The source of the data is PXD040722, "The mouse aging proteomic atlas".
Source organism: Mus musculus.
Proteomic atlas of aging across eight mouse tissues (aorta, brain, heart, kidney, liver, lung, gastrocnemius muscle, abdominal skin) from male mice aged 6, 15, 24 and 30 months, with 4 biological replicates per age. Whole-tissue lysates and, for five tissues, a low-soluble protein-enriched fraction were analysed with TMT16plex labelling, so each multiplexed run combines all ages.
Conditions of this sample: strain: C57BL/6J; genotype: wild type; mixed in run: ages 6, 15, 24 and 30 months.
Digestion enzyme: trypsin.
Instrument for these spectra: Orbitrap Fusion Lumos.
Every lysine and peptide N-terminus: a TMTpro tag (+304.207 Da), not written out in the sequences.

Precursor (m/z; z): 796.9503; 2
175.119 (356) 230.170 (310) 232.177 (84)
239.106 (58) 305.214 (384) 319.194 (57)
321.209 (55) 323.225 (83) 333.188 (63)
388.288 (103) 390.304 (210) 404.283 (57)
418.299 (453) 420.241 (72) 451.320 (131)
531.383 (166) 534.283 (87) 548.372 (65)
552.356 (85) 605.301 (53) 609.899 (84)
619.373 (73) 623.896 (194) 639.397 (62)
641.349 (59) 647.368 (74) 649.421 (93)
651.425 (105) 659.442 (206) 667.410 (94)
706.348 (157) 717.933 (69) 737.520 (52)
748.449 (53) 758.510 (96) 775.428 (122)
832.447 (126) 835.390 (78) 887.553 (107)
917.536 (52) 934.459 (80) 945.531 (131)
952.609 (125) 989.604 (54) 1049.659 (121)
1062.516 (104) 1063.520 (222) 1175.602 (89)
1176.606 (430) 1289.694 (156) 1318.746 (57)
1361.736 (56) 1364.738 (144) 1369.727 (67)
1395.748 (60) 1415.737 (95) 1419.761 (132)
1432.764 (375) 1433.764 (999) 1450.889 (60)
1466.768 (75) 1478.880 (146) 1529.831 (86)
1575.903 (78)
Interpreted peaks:
ion	m/z
b1	418.299
intact tag	305.214
y1	175.119
a1	390.304
b3	659.442
b2	531.383
y7	706.348
b5	887.553
y10	1062.516
b4	758.510
y11	1175.602
y9	934.459
y8	835.390
y3	333.188
y6	605.301
Best candidate: LLQVETASNSAR
Confidence: confident
Formula: C61[13C]7H118N18[15N]2O23
Calculated mass: 1591.8854 Da
Matched intensity: 29%
Source protein: Nuclear mitotic apparatus protein 1 (Numa1, E9Q7G0)
Order taken from the database: A7-N9, S10-A11